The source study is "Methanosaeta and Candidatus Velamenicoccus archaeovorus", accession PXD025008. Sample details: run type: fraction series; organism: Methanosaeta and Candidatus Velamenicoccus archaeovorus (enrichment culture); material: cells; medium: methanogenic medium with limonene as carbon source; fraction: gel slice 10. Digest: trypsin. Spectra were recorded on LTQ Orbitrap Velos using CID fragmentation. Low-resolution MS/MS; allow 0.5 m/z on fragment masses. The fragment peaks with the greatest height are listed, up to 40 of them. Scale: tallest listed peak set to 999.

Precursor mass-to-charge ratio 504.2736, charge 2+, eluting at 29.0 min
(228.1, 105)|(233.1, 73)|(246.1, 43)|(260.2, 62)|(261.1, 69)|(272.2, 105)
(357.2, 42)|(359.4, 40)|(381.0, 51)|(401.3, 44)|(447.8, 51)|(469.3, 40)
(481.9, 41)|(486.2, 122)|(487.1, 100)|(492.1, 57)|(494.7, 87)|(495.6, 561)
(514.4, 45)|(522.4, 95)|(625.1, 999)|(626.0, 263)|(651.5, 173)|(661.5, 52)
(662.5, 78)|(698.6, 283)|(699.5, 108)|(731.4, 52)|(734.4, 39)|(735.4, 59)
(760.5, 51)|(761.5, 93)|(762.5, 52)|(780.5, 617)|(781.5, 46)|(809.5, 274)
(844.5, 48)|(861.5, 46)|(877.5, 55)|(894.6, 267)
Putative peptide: INEEYVIK (confident)
Theoretical neutral mass: 1006.5335 Da
Precursor mass error: -0.9 ppm
Intensity explained: 44%
Bonds covered: 7 of 7
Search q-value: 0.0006
Order taken from the database: none
Assigned peaks:
228.1 → b2
260.2 → y2
357.2 → b3
359.4 → y3
447.8 → y7(2+)
469.3 → b4-NH3
486.2 → b4
495.6 → precursor-H2O(2+)
522.4 → y4
651.5 → y5
731.4 → b6-NH3
780.5 → y6
781.5 → y6 iso1
844.5 → b7-NH3
861.5 → b7
877.5 → y7-NH3
894.6 → y7